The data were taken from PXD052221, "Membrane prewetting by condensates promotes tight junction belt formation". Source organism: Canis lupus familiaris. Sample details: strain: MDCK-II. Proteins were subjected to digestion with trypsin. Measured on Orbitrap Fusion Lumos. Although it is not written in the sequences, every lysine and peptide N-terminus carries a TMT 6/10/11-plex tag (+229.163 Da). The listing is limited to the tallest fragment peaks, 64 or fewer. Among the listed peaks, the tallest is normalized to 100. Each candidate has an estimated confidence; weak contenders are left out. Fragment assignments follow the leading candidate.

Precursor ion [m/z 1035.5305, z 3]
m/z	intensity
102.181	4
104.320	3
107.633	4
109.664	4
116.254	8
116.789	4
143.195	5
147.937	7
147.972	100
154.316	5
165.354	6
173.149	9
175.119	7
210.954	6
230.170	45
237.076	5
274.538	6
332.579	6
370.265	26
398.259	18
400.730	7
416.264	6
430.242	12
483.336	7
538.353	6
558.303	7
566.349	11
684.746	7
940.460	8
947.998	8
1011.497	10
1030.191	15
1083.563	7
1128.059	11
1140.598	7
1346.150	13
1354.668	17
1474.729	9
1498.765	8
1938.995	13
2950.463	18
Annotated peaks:
230.170 → cleaved tag
370.265 → a2
398.259 → b2
1938.995 → y16
430.242 → y4
566.349 → b4
1011.497 → y10
940.460 → y9
947.998 → b14^2
175.119 → y1
558.303 → y5
538.353 → a4
Top hit: PAPAVGEAEDKENQQAANGPNQPSAR, probability 90%
Elemental formula: C124[13C]8H212N38[15N]2O46; Calculated monoisotopic mass: 3103.5688 Da; Explained intensity: 35%; Backbone bonds with an ion: 9 of 25; Neutral mass: 3103.570 Da; Residues the ladder does not order: P1-A2, P3-A4, V5-D10, K11-Q14, Q15-A16, N18-N21, P23-A25